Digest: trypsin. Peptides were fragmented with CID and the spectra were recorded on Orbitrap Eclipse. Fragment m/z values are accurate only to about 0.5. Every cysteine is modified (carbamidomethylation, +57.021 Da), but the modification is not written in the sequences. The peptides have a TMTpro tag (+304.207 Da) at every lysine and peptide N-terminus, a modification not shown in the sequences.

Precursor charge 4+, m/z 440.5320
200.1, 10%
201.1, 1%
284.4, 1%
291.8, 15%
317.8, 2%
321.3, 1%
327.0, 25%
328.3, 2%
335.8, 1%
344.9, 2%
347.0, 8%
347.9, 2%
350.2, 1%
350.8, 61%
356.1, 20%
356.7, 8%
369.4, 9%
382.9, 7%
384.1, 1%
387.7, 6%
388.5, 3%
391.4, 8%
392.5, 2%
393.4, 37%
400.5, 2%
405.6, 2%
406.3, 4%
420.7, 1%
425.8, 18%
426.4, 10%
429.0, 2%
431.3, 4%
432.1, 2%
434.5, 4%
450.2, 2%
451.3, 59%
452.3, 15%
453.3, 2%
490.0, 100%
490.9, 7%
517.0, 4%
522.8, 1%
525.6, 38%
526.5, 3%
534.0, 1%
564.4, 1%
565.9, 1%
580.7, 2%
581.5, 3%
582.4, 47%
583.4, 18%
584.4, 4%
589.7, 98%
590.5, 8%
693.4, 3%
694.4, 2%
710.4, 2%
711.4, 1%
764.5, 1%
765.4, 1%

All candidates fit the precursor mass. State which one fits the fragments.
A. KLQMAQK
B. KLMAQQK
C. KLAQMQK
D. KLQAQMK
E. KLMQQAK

D
For the b and y ions, the match counts are 6 for A, 6 for B, 7 for C, 11 for D and 5 for E.

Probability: 0.99
Peak assignments:
y1 +K 451.3
y2 +M 582.4
y2 2+ 291.8
y3 2+ +Q 356.1
y4 2+ +A 391.4
b1 2+ +K 369.4
b2 2+ +L 425.8
b3 2+ +Q 490.0
b4 2+ +A 525.6
b5 2+ +Q 589.7
y3-NH3 693.4
y1 13C 452.3
y2 13C 583.4